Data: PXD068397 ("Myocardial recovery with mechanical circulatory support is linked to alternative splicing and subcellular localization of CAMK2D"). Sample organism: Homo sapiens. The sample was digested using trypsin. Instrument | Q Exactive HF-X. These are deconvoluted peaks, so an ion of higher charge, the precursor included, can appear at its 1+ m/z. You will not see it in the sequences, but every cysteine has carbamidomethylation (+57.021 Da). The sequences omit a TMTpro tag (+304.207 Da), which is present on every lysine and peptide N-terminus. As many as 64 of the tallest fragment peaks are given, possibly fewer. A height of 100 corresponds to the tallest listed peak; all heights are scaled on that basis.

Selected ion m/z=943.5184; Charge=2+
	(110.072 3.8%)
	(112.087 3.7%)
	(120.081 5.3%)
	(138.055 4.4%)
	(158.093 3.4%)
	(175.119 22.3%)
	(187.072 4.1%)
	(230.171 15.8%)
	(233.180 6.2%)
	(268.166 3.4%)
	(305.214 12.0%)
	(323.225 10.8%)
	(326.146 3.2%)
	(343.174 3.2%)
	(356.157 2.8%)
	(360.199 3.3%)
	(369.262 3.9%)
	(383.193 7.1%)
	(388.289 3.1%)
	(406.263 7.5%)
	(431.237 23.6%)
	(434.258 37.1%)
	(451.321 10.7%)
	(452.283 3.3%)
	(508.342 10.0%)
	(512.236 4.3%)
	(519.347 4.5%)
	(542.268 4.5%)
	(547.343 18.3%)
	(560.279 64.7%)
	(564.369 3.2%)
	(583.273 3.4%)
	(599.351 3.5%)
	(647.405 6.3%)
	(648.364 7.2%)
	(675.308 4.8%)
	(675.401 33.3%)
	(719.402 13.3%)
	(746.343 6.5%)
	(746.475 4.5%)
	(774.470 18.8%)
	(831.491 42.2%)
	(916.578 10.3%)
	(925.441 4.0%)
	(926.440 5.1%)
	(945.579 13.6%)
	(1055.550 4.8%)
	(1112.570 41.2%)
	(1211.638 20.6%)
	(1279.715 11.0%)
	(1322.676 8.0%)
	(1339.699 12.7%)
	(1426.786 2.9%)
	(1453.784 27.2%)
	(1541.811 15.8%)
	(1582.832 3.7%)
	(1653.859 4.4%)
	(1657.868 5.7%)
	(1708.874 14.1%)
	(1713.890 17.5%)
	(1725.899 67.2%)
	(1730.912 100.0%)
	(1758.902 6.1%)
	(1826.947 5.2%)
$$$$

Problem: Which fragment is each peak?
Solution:
| m/z | ion |
|---|---|
| 175.119 | y1 |
| 360.199 | y3 |
| 431.237 | y4 |
| 560.279 | y5 |
| 675.308 | y6 |
| 746.343 | y7 |
| 1055.550 | y10 |
| 1112.570 | y11 |
| 1211.638 | y12 |
| 1339.699 | y13 |
| 434.258 | b1 |
| 547.343 | b2 |
| 675.401 | b3 |
| 774.470 | b4 |
| 831.491 | b5 |
| 158.093 | y1-NH3 |
| 343.174 | y3-NH3 |
| 542.268 | y5-H2O |
| 925.441 | y9-NH3 |
| 1322.676 | y13-NH3 |
| 406.263 | a1 |
| 519.347 | a2 |
| 647.405 | a3 |
| 746.475 | a4 |
| 187.072 | int(AD) |
| 268.166 | int(GIP) |
| 383.193 | int(PVAD) |
| 512.236 | int(PVADE) |
| 583.273 | int(PVADEA) |
| 112.087 | imm R-NH3 |
| 305.214 | intact tag |

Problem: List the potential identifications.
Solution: ELQVGIPVADEAGQR [99%]

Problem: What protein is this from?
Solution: Sideroflexin-3 (SFXN3, Q9BWM7), residues 199 to 213.

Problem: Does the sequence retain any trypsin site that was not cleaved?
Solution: None present.